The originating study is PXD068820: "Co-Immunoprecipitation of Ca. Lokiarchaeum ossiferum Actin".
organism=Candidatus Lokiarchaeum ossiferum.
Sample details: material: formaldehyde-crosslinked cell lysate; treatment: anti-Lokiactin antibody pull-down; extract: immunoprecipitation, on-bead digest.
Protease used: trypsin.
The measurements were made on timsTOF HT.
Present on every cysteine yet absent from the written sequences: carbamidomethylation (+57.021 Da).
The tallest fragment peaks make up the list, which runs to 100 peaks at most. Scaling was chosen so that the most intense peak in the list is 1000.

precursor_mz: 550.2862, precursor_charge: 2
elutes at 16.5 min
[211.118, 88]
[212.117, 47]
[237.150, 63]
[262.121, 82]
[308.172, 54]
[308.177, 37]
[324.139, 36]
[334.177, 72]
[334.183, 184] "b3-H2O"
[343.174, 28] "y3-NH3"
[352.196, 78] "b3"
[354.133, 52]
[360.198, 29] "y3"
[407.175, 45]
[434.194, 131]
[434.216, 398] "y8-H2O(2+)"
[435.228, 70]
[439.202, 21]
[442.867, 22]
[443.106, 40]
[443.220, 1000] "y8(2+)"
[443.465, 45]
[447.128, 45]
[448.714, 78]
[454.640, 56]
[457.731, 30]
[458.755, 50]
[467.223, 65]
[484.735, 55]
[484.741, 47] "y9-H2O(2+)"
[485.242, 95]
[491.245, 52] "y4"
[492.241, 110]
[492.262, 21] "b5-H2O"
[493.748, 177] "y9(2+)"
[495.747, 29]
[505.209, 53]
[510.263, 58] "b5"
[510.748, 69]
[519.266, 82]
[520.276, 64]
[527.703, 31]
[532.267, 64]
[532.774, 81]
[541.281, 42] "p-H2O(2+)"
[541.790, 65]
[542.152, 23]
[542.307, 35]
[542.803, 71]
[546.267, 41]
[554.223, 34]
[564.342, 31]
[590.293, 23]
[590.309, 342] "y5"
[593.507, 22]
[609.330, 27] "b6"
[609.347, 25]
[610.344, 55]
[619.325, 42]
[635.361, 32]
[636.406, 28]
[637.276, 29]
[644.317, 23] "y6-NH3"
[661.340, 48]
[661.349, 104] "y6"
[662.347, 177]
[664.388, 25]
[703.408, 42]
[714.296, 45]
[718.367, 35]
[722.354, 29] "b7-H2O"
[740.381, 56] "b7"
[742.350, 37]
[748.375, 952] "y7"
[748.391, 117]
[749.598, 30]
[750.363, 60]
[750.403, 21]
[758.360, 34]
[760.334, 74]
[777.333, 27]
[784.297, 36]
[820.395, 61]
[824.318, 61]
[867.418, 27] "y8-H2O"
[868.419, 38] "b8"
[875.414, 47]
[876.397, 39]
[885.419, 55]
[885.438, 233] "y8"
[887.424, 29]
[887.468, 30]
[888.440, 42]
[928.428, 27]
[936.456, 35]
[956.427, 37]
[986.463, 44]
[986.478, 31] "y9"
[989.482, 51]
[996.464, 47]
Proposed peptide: ITHSAVMQGR
How sure: firm, 99%
Lower-ranked matches: none in contention
Modifications: none
Formula: C45H78N16O14S
Calculated mass: 1098.5604 Da
Share of listed intensity explained: 50%
Bonds covered: 8 of 9
From protein: Large ribosomal subunit protein uL22 (rpl22, A0ABY6HUU2)
Location: 116-125
Organism: Candidatus Lokiarchaeum
Residues the ladder does not order: G9-R10